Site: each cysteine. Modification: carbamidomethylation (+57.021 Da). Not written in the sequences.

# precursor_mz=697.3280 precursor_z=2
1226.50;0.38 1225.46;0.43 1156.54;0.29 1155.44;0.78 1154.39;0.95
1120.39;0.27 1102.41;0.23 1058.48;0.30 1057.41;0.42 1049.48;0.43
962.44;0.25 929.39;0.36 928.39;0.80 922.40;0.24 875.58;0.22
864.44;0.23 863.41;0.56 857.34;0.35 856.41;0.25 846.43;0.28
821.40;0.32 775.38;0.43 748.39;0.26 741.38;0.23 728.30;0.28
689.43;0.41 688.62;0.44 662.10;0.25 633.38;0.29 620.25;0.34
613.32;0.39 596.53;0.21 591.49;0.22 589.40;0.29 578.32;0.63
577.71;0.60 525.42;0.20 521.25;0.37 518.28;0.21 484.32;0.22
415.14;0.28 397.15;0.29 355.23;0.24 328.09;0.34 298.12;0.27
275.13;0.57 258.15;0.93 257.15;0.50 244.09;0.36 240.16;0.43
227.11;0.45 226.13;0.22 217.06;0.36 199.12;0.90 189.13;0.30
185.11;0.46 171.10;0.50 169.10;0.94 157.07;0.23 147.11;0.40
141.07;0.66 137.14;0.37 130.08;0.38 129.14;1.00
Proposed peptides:
- APAPEAEDEEVAR[Label:13C(6)15N(4)] - secure, 99%
Modified residues: a heavy SILAC label on R13
Species: Homo sapiens
Neutral mass: 1392.641 Da
Residues whose order the peaks leave open: V11-A12
Peaks accounted for:
ion	m/z
y1+	185.11
y3+	355.23
y4+	484.32
y5+	613.32
y6+	728.30
y7+	857.34
y8+	928.39
y9+	1057.41
y10+	1154.39
y10++	577.71
y11+	1225.46
y12++	662.10
b2+	169.10
b3+	240.16
b11-H2O+	1120.39
a2+	141.07
precursor-H2O++	688.62
y8+ isotope	929.39
y9+ isotope	1058.48
y10+ isotope	1155.44
y11+ isotope	1226.50

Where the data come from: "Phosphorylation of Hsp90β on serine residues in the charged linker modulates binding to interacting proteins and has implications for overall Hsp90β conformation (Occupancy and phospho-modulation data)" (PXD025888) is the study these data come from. The biological material was derived from Homo sapiens. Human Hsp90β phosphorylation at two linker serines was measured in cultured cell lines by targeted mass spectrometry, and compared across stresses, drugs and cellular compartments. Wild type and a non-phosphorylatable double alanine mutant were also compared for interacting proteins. Which instrument? Orbitrap Fusion. The fragment scans are low resolution (about ±0.5 m/z).